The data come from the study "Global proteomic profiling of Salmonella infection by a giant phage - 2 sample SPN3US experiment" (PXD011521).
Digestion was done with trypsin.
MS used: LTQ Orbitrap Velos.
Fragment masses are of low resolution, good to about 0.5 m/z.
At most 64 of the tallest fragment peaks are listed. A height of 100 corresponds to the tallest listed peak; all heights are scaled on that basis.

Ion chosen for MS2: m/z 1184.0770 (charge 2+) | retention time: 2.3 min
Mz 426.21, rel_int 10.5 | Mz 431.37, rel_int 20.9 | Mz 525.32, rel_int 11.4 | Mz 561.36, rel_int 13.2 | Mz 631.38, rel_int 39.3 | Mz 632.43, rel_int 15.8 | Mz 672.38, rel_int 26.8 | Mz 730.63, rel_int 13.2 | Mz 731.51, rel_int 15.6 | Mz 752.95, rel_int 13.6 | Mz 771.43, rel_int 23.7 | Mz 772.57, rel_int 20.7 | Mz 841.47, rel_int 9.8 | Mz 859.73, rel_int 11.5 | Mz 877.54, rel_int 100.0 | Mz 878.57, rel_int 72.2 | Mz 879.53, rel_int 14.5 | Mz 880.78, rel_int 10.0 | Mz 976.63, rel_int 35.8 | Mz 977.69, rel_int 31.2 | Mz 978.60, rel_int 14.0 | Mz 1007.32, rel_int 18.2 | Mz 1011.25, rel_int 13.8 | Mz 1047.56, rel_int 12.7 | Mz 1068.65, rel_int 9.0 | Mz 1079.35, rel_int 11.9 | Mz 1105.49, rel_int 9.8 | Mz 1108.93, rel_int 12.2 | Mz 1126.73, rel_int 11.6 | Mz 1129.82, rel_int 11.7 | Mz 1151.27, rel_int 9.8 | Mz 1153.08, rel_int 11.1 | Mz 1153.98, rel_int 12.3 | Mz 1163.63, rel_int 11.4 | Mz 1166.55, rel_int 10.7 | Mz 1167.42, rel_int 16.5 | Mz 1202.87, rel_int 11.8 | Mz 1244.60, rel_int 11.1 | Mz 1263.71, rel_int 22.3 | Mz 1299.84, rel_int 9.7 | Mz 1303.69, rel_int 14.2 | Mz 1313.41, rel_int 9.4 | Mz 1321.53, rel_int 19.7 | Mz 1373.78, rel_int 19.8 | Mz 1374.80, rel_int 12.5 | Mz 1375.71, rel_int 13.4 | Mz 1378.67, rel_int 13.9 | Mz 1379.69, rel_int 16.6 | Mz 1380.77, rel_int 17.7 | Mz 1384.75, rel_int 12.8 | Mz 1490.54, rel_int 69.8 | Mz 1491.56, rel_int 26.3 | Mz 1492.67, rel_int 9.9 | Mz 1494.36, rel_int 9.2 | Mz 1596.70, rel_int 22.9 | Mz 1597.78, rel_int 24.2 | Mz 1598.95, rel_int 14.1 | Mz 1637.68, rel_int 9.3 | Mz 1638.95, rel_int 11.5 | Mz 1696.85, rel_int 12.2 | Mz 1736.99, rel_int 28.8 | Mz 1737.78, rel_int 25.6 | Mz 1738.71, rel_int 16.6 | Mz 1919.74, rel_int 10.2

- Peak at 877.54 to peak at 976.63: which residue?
  Between the peaks lies a gap of 99.09, matching valine (V), for which the residue mass is 99.07.

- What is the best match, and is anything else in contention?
  [-17.0265]-QATAAVM[+15.9949]VSMDDTAVFVTVVGQK
Assignment confidence: very strong, 99%
Other contenders: none in contention

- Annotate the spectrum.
  y8 at 877.54 | y8 isotope at 878.57 | b15 at 1490.54 | y6 at 631.38 | y9 at 976.63 | b7 at 672.38 | b15 isotope at 1491.56 | y15 isotope at 1597.78 | b8 at 771.43 | y15 at 1596.70 | y12 at 1263.71 | y4 at 431.37 | y19^2 at 1007.32 | y13 at 1378.67 | y7 at 730.63 | y10 at 1047.56 | b6 at 525.32 | b5 at 426.21 | b9-NH3 at 841.47 | b16 at 1637.68

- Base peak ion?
  The peak at m/z 877.54 is assigned to y8, which represents the last 8 residues (FVTVVGQK), charge 1+.